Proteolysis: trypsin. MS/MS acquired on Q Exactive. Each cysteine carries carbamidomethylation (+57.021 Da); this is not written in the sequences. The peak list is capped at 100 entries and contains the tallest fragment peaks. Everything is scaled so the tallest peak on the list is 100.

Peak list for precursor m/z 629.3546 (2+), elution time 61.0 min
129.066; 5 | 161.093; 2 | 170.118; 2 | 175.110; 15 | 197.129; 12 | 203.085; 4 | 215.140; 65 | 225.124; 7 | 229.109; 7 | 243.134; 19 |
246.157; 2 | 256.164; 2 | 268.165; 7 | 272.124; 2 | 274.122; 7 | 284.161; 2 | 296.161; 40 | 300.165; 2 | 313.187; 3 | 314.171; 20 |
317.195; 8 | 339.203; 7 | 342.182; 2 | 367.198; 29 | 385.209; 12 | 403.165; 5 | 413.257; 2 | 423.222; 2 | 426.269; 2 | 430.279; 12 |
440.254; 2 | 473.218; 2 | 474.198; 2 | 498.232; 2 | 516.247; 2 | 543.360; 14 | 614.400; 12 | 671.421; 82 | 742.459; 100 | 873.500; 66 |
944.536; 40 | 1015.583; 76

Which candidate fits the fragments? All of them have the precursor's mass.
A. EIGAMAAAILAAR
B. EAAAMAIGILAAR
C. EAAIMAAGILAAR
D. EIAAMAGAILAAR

D.

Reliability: 99%
Ions assigned: 246.16 y2, 317.20 y3, 430.28 y4, 543.36 y5, 614.40 y6, 671.42 y7, 742.46 y8, 873.50 y9, 944.54 y10, 1015.58 y11, 243.13 b2, 314.17 b3, 385.21 b4, 516.25 b5, 300.17 y3-NH3, 225.12 b2-H2O, 296.16 b3-H2O, 367.20 b4-H2O, 215.14 a2, 129.07 AG internal, 203.09 AM internal, 256.16 IAA internal, 274.12 AAM internal, 313.19 AGAI internal